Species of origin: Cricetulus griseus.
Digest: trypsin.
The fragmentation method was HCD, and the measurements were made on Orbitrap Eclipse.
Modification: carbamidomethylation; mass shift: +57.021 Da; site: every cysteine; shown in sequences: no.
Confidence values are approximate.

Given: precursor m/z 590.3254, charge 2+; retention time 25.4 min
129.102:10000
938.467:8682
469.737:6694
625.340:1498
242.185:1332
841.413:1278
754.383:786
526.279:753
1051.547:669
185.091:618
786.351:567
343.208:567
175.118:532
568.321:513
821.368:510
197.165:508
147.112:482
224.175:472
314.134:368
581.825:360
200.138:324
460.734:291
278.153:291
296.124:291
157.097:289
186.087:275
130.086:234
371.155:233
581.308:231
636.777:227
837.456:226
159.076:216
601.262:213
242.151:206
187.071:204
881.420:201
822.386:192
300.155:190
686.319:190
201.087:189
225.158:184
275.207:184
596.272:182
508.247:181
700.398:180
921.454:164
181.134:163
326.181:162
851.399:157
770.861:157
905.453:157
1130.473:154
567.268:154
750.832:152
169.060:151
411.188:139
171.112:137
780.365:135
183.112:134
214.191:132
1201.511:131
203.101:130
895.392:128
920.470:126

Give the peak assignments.
y1 +R (175.12), y3 +PA (343.21), y5 +PQ (568.32), y6 +G (625.34), y7 +E (754.38), y8 +S (841.41), y9 +P (938.47), y9^2 (469.74), y10 +L (1051.55), y10^2 (526.28), b2 +KL (242.19), y3-17 (326.18), y9-18^2 (460.73), b2-18 (224.18), b2-17 (225.16), a2 (214.19), internal PS-28 (157.10), internal EG-28 (159.08), internal EG-18 (169.06), internal PS (185.09), internal EG (187.07), internal PSE-18 (296.12), internal PSE (314.13), internal PSEG (371.16)

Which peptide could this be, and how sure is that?
1) KLPSEGPQPAR (secure, 99%)

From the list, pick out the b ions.
b2.

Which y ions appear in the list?
y1, y3, y5, y6, y7, y8, y9 and y10.

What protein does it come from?
Flavin reductase (NADPH) (Blvrb, A0A9J7JXS9), residues 39 to 49.

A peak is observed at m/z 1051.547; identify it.
m/z 1051.547 is y10: the last 10 residues (LPSEGPQPAR), charge 1+.